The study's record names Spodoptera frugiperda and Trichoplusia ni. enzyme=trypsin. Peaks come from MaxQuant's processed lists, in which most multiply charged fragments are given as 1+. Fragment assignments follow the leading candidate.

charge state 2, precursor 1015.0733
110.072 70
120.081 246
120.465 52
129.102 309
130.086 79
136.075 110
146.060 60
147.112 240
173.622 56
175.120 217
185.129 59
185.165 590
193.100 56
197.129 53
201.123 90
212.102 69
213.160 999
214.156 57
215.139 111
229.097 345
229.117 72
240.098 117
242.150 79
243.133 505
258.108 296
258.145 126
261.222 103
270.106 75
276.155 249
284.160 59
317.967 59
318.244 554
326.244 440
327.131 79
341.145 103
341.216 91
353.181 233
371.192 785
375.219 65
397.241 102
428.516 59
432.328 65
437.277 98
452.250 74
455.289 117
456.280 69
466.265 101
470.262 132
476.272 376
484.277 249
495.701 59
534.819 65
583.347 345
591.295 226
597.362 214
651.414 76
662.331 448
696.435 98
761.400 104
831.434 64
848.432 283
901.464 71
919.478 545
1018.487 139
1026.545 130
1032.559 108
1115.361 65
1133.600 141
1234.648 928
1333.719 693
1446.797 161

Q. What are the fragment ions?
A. 129.102 y1-H2O, 130.086 y1-NH3, 147.112 y1, 185.129 internal IA, 185.165 a2, 197.129 internal TI-H2O, 201.123 internal VT, 213.160 b2, 214.156 internal QI-CO, 215.139 internal TI, 229.117 internal VE, 240.098 internal EQ-H2O, 242.150 internal QI, 243.133 internal LE, 258.108 internal EQ, 258.145 y2-H2O, 276.155 y2, 326.244 b3, 341.216 internal QIV, 353.181 internal LEQ-H2O, 371.192 internal LEQ, 375.219 y3, 437.277 b4-H2O, 455.289 b4, 470.262 internal VLEQ, 476.272 y4, 484.277 internal LEQI, 583.347 b5, 591.295 y5, 662.331 y6, 696.435 b6, 761.400 y7, 848.432 y8, 901.464 y9-H2O, 919.478 y9, 1032.559 y10, 1133.600 y11, 1234.648 y12, 1333.719 y13, 1446.797 y14

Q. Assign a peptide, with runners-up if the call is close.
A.
1. LVLEQIVTTIASVADTVEK | high

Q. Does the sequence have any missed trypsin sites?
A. There are none.